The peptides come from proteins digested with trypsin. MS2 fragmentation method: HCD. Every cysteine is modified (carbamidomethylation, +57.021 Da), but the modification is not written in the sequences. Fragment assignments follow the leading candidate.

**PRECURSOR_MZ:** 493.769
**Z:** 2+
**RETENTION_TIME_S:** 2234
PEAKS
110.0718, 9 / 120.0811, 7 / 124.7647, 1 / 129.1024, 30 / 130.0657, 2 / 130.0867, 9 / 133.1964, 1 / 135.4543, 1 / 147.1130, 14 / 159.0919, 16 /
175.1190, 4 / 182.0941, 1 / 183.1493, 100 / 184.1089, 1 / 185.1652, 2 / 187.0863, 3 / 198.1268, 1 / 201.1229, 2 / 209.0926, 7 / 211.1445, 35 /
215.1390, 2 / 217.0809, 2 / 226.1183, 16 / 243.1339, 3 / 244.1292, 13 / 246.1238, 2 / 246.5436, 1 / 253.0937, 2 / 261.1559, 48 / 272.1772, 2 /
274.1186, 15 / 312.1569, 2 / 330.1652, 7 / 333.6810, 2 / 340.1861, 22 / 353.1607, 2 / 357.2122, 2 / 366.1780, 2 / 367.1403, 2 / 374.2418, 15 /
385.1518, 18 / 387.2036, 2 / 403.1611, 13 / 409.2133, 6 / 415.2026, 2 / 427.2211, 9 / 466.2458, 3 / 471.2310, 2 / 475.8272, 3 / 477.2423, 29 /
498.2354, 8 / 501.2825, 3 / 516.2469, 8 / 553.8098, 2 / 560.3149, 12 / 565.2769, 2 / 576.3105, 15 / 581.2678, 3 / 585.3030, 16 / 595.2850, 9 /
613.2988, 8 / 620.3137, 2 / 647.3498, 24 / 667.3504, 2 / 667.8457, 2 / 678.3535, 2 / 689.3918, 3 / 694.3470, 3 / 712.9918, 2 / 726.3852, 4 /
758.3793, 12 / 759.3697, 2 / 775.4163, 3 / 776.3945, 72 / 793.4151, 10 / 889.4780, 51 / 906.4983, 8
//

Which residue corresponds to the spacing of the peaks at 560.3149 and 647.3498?
Peak-to-peak difference 87.0349; matches serine (S), residue mass 87.0320.

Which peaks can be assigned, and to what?
147.1130 y1 +K
261.1559 y2 +N
374.2418 y3 +I
560.3149 y4 +W
647.3498 y5 +S
776.3945 y6 +E
889.4780 y7 +L
211.1445 b2 +PL
340.1861 b3 +E
427.2211 b4 +S
613.2988 b5 +W
726.3852 b6 +I
129.1024 y1-H2O
130.0867 y1-NH3
244.1292 y2-NH3
357.2122 y3-NH3
758.3793 y6-H2O
759.3697 y6-NH3
409.2133 b4-H2O
595.2850 b5-H2O
183.1493 a2
585.3030 a5
215.1390 internal LE-CO
217.0809 internal ES
243.1339 internal LE
246.1238 internal SW-CO
274.1186 internal SW
312.1569 internal LES-H2O
330.1652 internal LES
385.1518 internal ESW-H2O
387.2036 internal SWI
403.1611 internal ESW
516.2469 internal LESW
159.0919 imm W

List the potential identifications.
PLESWINK 0.99

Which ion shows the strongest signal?
It is a2 at m/z 183.1493: the first 2 residues (PL), charge 1+, minus CO.

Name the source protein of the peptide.
mRNA-decapping enzyme 1B (DCP1B, Q8IZD4), residues 489 to 496.

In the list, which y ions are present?
y1, y2, y3, y4, y5, y6 and y7.